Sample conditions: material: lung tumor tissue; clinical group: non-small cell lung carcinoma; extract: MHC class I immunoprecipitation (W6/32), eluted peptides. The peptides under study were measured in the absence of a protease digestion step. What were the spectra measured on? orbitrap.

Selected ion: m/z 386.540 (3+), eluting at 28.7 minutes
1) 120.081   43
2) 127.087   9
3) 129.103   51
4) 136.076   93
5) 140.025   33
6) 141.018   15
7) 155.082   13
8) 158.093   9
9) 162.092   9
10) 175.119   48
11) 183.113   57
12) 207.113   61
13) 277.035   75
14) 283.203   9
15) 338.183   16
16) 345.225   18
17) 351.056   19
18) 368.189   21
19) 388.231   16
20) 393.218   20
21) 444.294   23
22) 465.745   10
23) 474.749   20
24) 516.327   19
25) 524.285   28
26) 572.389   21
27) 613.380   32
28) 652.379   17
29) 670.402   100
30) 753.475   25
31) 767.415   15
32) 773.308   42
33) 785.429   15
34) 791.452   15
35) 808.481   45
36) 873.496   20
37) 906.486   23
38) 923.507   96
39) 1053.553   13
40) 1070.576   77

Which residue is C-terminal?
R (arginine).

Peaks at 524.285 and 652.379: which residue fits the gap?
Here the gap is 128.094, a match for lysine (K) with its residue mass of 128.095.

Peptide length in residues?
Peptide length = 9 residues.

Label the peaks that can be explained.
- 175.119: y1 +R
- 338.183: y2 +Y
- 524.285: y4 +SV
- 652.379: y5 +K
- 808.481: y6 +R
- 923.507: y7 +D
- 1070.576: y8 +F
- 158.093: y1-NH3
- 791.452: y6-NH3
- 906.486: y7-NH3
- 1053.553: y8-NH3
- 207.113: a2
- 120.081: imm(F)
- 136.076: imm(Y)

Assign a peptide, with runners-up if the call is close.
SFDRKSVYR, 0.99

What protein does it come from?
Melanophilin (MLPH, Q9BV36), residues 564 to 572.